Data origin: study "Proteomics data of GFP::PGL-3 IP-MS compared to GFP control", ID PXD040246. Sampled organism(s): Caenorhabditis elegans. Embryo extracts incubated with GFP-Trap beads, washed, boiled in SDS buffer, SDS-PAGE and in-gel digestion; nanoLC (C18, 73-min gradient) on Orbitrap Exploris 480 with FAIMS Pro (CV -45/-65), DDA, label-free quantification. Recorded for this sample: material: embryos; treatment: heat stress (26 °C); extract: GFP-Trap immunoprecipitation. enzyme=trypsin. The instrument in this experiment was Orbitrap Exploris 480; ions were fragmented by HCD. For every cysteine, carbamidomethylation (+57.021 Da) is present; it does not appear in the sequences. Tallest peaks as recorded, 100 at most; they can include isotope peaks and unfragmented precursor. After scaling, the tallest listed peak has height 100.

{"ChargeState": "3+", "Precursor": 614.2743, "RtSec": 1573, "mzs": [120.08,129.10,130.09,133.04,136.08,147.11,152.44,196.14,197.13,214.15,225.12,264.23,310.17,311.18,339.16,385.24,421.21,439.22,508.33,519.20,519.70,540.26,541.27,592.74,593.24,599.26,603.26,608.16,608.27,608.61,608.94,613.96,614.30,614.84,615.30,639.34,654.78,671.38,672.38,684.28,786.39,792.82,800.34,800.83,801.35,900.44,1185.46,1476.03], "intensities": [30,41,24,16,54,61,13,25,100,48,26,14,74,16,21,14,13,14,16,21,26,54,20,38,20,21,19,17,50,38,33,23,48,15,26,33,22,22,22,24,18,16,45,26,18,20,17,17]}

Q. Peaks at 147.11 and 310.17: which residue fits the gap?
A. The observed gap, 163.06, agrees with the residue mass of tyrosine (Y), 163.06.

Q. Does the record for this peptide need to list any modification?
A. Nope.

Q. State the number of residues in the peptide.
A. The peptide is 14 residues long.

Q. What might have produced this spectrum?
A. QLNCQHCNFVTEYK
Reliability: 99%
Not ruled out: n/a

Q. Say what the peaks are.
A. 310.17 -> y2 | 147.11 -> y1 | 540.26 -> y4 | 136.08 -> immonium Y | 608.27 -> precursor-H2O+++ | 214.15 -> a2 | 800.34 -> y12++ | 129.10 -> y1-H2O | 608.61 -> precursor-H2O+++ iso1 | 592.74 -> b9-H2O++ | 639.34 -> y5 | 608.94 -> precursor-H2O+++ iso2 | 120.08 -> immonium F | 225.12 -> b2-NH3 | 519.70 -> b8-NH3++ | 130.09 -> y1-NH3 | 654.78 -> y10-NH3++ | 519.20 -> b8-H2O++ | 599.26 -> y9++ | 339.16 -> b3-NH3 | 541.27 -> y4 iso1 | 593.24 -> b9-H2O++ iso1 | 900.44 -> y7 | 786.39 -> y6 | 1185.46 -> b9-NH3 | 133.04 -> immonium C(cam) | 311.18 -> y2 iso1 | 439.22 -> y3 | 421.21 -> y3-H2O